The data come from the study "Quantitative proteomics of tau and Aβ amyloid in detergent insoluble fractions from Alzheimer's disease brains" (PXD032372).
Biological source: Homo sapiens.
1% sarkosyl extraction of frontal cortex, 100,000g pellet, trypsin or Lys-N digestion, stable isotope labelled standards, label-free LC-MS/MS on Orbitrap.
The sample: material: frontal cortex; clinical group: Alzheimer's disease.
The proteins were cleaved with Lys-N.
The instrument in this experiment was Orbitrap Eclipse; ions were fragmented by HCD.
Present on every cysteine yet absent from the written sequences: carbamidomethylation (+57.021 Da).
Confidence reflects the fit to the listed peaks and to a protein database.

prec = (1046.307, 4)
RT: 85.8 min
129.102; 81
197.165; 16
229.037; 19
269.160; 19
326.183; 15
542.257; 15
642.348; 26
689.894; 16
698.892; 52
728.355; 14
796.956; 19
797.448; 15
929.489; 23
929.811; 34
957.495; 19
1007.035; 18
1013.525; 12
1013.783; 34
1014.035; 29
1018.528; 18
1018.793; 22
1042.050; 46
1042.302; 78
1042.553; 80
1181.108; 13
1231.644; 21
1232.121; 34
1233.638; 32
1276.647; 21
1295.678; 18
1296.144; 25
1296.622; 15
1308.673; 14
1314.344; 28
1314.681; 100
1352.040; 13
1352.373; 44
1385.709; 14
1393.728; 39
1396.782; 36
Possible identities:
- KLLEGEENRITIPVQTFSNLQIRETSLDTKSVSEGHL | 90%
Modifications: none
Elemental formula: C181H301N51O62
Calculated mass: 4181.1968 Da
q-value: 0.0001
Protein: Glial fibrillary acidic protein (GFAP, P14136)
Precursor neutral mass: 4181.199 Da
Explained peaks: 1314.681 -> y35+++ iso1 | 1042.553 -> p-NH3++++ iso2 | 1042.302 -> p-NH3++++ iso1 | 698.892 -> b12++ | 1042.050 -> p-NH3++++ | 1352.373 -> y36+++ iso1 | 1393.728 -> y25++ | 1396.782 -> b12 | 1233.638 -> y33+++ | 1314.344 -> y35+++ | 642.348 -> b11++ | 929.489 -> y25+++ | 1276.647 -> y34+++ | 1231.644 -> y22++ | 269.160 -> y2 | 957.495 -> y9 | 796.956 -> b14++ | 1007.035 -> y18++ | 1295.678 -> y23++ | 689.894 -> b12-H2O++ | 542.257 -> y5 | 326.183 -> y3 | 728.355 -> y7 | 1181.108 -> y21++ | 1352.040 -> y36+++